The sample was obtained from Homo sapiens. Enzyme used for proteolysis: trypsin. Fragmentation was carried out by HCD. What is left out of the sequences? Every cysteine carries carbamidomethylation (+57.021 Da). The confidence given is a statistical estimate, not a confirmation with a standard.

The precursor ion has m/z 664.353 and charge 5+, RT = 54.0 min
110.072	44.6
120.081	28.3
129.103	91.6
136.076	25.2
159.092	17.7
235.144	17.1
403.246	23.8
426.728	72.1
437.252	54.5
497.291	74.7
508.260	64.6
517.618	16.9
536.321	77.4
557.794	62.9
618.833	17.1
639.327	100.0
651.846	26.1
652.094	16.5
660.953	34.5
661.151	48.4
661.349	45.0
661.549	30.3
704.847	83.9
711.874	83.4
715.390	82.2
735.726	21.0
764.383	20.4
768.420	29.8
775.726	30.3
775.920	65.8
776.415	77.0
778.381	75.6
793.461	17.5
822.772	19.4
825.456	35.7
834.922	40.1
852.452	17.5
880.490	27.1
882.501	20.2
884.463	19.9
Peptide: RFVPSQHYVYMFLVKWQDLSEKVVYR
Est. probability: 0.99
Modifications: none
Elemental formula: C158H233N39O38S
Monoisotopic mass: 3316.7219 Da
Protein match: Neutrophil cytosol factor 1 (NCF1, P14598)
Residues: 17-42
Species: Homo sapiens
Observed mass: 3316.729 Da
Identified fragments:
639.327 → b10 2+
704.847 → b11 2+
711.874 → y11 2+
715.390 → b6
536.321 → y4
776.415 → y12 2+ isotope
778.381 → b12 2+
497.291 → y8 2+
426.728 → b7 2+
775.920 → y12 2+
508.260 → b8 2+
557.794 → b9 2+
437.252 → y3
661.151 → parent-NH3 5+ isotope
661.349 → parent-NH3 5+ 2nd isotope
110.072 → Imm-H
834.922 → b13 2+
825.456 → y13 2+
660.953 → parent-NH3 5+
661.549 → parent-NH3 5+ 3rd isotope
775.726 → b18 3+
768.420 → y18 3+
120.081 → Imm-F
880.490 → y7
136.076 → Imm-Y
403.246 → b3
884.463 → b14 2+
822.772 → y19 3+
159.092 → Imm-W
793.461 → y6
852.452 → b7
618.833 → y10 2+
517.618 → y12 3+